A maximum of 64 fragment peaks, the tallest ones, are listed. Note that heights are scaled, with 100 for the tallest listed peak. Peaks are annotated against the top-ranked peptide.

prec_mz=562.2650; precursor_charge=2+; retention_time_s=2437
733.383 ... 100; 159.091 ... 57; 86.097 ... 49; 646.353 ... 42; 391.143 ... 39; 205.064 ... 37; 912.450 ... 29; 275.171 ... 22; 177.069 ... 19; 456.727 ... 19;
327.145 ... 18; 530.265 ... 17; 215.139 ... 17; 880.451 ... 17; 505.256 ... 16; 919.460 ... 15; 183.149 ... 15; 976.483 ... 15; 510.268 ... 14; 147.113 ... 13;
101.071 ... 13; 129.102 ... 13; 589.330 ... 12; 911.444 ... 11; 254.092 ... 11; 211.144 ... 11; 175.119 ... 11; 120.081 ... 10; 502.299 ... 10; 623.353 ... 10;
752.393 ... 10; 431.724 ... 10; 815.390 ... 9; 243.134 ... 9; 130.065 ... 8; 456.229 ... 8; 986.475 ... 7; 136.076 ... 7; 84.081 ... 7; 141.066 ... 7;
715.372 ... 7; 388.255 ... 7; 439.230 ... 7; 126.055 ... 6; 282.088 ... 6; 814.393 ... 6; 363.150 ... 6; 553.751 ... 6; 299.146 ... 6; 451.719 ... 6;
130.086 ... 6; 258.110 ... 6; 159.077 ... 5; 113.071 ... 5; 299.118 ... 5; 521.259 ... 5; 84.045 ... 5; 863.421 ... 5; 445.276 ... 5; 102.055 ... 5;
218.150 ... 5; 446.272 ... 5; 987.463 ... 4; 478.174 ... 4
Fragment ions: 147.113 -> y1 +K, 218.150 -> y2 +A, 275.171 -> y3 +G, 388.255 -> y4 +L, 445.276 -> y5 +G, 502.299 -> y6 +G, 589.330 -> y7 +S, 646.353 -> y8 +G, 733.383 -> y9 +S, 919.460 -> y10 +W, 976.483 -> y11 +G, 205.064 -> b2 +M(+15.99)G, 391.143 -> b3 +W, 478.174 -> b4 +S, 129.102 -> y1-H2O, 130.086 -> y1-NH3, 715.372 -> y9-H2O, 451.719 -> y10-NH3++, 141.066 -> b2-CH4SO, 327.145 -> b3-CH4SO, 177.069 -> a2, 363.150 -> a3, 530.265 -> prec-CH4SO++, 553.751 -> prec-NH3++, 84.081 -> imm(K-NH3), 86.097 -> imm(L/I), 159.091 -> imm(W)
Sequence: M(+15.99)GWSGSGGLGAK
Match probability: 99%
Chemical formula: C47H74N14O16S; Monoisotopic mass: 1122.5128 Da; Precursor error: +2.4 ppm; Intensity explained: 60%; Backbone bonds with an ion: 11 of 11; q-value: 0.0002; Residues whose order the peaks leave open: none

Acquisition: The biological material was derived from Homo sapiens. Proteolysis: trypsin. Instrument = Q Exactive HF; fragmentation = HCD.